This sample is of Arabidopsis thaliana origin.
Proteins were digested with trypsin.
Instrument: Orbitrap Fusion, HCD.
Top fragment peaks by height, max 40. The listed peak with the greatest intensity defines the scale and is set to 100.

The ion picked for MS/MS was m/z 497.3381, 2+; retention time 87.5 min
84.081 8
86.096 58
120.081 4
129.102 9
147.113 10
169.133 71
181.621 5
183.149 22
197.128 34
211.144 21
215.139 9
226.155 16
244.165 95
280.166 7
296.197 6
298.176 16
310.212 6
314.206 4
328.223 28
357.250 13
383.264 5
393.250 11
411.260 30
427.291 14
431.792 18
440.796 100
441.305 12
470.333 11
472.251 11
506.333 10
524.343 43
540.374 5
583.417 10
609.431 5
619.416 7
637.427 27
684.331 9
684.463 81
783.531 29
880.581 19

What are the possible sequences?
IPVTIIIPK
P(correct): 99%
Other candidates: -

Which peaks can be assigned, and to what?
147.113 (y1), 244.165 (y2), 357.250 (y3), 470.333 (y4), 583.417 (y5), 684.463 (y6), 783.531 (y7), 880.581 (y8), 440.796 (y8^2), 211.144 (b2), 310.212 (b3), 411.260 (b4), 524.343 (b5), 637.427 (b6), 129.102 (y1-18), 226.155 (y2-18), 383.264 (y7-18^2), 431.792 (y8-18^2), 393.250 (b4-18), 506.333 (b5-18), 619.416 (b6-18), 183.149 (a2), 609.431 (a6), 169.133 (int(PV-28)), 197.128 (int(PV)), 215.139 (int(TI)), 280.166 (int(PVT-18)), 296.197 (int(VTI-18)), 298.176 (int(PVT)), 314.206 (int(VTI)), 328.223 (int(TII)), 427.291 (int(VTII)), 441.305 (int(TIII)), 84.081 (imm. K-17), 86.096 (imm. L/I)